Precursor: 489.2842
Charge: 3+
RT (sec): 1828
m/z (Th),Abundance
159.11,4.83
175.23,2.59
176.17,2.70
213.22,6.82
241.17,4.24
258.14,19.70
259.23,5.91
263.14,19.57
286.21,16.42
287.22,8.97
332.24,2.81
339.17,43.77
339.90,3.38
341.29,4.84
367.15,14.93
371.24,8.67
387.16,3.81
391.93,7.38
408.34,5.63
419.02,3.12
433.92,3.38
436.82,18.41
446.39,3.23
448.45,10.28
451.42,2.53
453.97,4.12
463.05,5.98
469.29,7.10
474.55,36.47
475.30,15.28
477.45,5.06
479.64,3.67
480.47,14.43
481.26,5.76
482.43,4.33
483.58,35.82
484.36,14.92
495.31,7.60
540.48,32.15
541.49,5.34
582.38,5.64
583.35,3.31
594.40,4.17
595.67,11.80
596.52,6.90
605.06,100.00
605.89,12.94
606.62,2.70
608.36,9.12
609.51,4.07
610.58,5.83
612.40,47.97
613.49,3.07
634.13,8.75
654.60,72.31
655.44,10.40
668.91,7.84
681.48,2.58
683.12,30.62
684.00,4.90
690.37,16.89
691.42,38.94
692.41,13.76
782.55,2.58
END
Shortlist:
- TGVELALTVLHAGGK | very strong
Modifications: none
Elemental formula: C65H112N18O20
Calculated monoisotopic mass: 1464.8300 Da
Precursor error: +0.5 ppm
Intensity explained: 40%
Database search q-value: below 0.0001
Labelled peaks:
- 159.11: b2
- 258.14: b3
- 286.21: b6++
- 332.24: y4
- 341.29: y7++
- 387.16: b4
- 391.93: y8++
- 436.82: y13+++
- 448.45: y9++
- 469.29: y5
- 540.48: y11++
- 582.38: y6
- 605.06: y12++
- 654.60: y13++
- 681.48: y7
- 683.12: y14++
- 782.55: y8

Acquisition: Sample organism: Eubacterium limosum. Sample conditions: strain: ATCC 8486; material: cells; medium: defined medium with 50 mM proline betaine; treatment: growth substrate proline betaine. Digestion of the proteins employed trypsin. MS used: Orbitrap Fusion. Fragments were measured at unit resolution, so match them within 0.5 m/z.